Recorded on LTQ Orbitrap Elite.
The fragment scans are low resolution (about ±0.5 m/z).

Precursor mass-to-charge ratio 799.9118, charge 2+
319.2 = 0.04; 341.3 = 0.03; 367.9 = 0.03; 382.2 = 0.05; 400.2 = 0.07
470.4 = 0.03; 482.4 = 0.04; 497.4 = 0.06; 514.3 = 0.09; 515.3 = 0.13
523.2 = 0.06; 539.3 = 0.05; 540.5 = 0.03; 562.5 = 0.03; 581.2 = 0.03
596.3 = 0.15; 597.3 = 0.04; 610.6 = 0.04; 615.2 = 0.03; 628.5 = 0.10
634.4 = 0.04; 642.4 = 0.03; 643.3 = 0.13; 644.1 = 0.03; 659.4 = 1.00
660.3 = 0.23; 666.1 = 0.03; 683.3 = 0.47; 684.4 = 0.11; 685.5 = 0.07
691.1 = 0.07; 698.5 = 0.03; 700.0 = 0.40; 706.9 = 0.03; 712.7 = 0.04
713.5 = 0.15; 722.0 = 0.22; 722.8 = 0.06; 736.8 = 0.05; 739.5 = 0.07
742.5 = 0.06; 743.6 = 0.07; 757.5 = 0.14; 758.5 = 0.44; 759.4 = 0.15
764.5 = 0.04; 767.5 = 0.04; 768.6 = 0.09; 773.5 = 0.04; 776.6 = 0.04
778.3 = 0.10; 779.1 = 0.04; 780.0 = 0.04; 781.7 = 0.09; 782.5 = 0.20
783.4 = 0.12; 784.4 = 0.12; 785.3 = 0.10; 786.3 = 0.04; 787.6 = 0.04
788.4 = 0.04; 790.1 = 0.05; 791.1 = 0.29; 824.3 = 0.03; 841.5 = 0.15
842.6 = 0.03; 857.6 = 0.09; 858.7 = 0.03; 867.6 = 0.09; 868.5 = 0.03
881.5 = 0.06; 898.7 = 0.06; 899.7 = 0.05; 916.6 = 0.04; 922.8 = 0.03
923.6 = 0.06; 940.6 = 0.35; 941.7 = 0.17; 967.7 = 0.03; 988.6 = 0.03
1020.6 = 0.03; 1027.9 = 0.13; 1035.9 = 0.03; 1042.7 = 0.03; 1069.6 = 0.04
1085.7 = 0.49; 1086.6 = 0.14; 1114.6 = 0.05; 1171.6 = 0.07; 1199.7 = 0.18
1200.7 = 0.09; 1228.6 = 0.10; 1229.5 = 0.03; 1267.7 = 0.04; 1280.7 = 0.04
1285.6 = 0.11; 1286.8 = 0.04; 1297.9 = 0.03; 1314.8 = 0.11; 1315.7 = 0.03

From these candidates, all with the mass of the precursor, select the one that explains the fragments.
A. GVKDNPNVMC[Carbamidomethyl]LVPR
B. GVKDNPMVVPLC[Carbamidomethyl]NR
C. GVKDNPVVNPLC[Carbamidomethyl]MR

B, GVKDNPMVVPLC[Carbamidomethyl]NR. Matching b and y ions: 12 for A, 16 for B and 11 for C.

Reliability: very high
Labelled peaks: 400.2 -> b4 | 497.4 -> b5-NH3 | 514.3 -> b5 | 562.5 -> y4 | 642.4 -> y5-NH3 | 659.4 -> y5 | 660.3 -> y5 iso1 | 722.0 -> y12++ | 742.5 -> b7 | 758.5 -> y6 | 759.4 -> y6 iso1 | 791.1 -> p-H2O++ | 841.5 -> b8 | 842.6 -> b8 iso1 | 857.6 -> y7 | 858.7 -> y7 iso1 | 923.6 -> b9-NH3 | 940.6 -> b9 | 941.7 -> b9 iso1 | 988.6 -> y8 | 1020.6 -> b10-NH3 | 1085.7 -> y9 | 1086.6 -> y9 iso1 | 1199.7 -> y10 | 1200.7 -> y10 iso1 | 1314.8 -> y11 | 1315.7 -> y11 iso1